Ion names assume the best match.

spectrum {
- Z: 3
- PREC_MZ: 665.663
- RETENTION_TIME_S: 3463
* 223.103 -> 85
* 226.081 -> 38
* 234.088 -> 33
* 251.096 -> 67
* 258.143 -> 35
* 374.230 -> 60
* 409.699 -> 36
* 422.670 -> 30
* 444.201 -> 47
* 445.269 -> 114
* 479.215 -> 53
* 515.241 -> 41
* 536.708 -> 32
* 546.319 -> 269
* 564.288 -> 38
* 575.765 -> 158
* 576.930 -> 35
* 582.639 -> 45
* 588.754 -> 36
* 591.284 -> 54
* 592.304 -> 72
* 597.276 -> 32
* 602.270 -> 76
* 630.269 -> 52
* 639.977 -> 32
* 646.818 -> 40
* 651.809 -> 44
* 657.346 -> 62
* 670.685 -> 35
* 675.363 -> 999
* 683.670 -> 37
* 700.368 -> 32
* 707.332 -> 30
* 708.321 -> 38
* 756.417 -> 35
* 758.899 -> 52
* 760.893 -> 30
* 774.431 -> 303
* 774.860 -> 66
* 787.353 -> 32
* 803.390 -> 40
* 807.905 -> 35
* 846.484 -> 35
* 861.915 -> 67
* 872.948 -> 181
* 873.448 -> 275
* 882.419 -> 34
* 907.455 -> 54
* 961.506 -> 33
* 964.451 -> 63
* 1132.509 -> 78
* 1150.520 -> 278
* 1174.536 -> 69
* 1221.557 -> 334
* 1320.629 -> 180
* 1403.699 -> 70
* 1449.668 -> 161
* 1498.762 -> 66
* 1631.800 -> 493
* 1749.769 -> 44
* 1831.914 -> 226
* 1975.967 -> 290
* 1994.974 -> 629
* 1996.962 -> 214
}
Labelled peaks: {"258.143": "y2-NH3+", "409.699": "b7-NH3++", "445.269": "y4+", "479.215": "b4+", "546.319": "y5+", "575.765": "b10++", "592.304": "b5+", "602.270": "b11-H2O++", "651.809": "b12-H2O++", "657.346": "y6-H2O+", "675.363": "y6+", "707.332": "b6+", "756.417": "y7-H2O+", "758.899": "y14++", "774.431": "y7+", "807.905": "y15-NH3++", "872.948": "y16++", "873.448": "y16++ M+1", "907.455": "y17-H2O++", "964.451": "b8+", "1132.509": "b10-H2O+", "1150.520": "b10+", "1221.557": "b11+", "1320.629": "b12+", "1403.699": "y13+", "1449.668": "b13+", "1498.762": "y14-H2O+", "1631.800": "y15+", "1831.914": "y17+", "1994.974": "parent+"}
Best match: YSLDLDKEADAVETAVQK (very strong)
Molecular formula: C86H139N21O33
Monoisotopic mass: 1993.9844 Da
Backbone bonds with an ion: 12 of 17
Precursor neutral mass: 1993.967 Da
Stretches of unproven order: K7-E8, A9-D10, A15-K18

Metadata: The proteins had been digested by trypsin.